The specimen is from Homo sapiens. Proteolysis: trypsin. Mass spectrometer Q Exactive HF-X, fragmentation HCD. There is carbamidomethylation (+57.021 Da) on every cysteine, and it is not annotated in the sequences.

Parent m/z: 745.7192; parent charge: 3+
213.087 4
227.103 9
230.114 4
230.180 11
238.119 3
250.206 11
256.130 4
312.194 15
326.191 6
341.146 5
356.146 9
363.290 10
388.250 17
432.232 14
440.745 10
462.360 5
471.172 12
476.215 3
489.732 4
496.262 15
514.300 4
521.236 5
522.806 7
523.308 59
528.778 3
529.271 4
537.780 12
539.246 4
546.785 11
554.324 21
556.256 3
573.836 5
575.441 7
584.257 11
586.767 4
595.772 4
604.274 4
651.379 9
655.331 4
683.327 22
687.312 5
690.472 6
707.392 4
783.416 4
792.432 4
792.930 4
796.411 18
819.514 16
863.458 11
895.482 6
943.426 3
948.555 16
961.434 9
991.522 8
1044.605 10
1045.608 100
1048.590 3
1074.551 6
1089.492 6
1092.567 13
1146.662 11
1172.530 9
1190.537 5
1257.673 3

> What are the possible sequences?
K(+4.03)PSAPS(+79.97)PPDQTPEEDLVIVK(+4.03) (prob. 0.98)

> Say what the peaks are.
250.206,y2
363.290,y3
462.360,y4
575.441,y5
690.472,y6
819.514,y7
948.555,y8
1045.608,y9
523.308,y9^2
1146.662,y10
573.836,y10^2
792.432,y14^2
230.180,b2
388.250,b4
961.434,b9
1089.492,b10
1190.537,b11
595.772,b11^2
514.300,y9-H2O^2
1257.673,y11-NH3
783.416,y14-H2O^2
554.324,b6-H3PO4
651.379,b7-H3PO4
326.191,b7-H3PO4^2
863.458,b9-H3PO4
943.426,b9-H2O
432.232,b9-H3PO4^2
991.522,b10-H3PO4
496.262,b10-H3PO4^2
1092.567,b11-H3PO4
1172.530,b11-H2O
546.785,b11-H3PO4^2
586.767,b11-H2O^2
213.087,internal PD
227.103,internal PE
230.114,internal QT
238.119,internal PSA-H2O
256.130,internal PSA
341.146,internal PDQ
356.146,internal PEE
471.172,internal PEED
539.246,internal PPDQT
584.257,internal PEEDL
683.327,internal PEEDLV
792.930,y14^2+i

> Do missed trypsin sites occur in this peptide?
None were missed.

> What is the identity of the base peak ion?
You are looking at y9 at m/z 1045.608, which corresponds to the last 9 residues (PEEDLVIVK), charge 1+.

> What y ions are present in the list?
y2, y3, y4, y5, y6, y7, y8, y9, y10 and y14.

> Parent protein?
Zinc finger protein with KRAB and SCAN domains 8 (ZKSCAN8, Q15776), residues 7 to 26.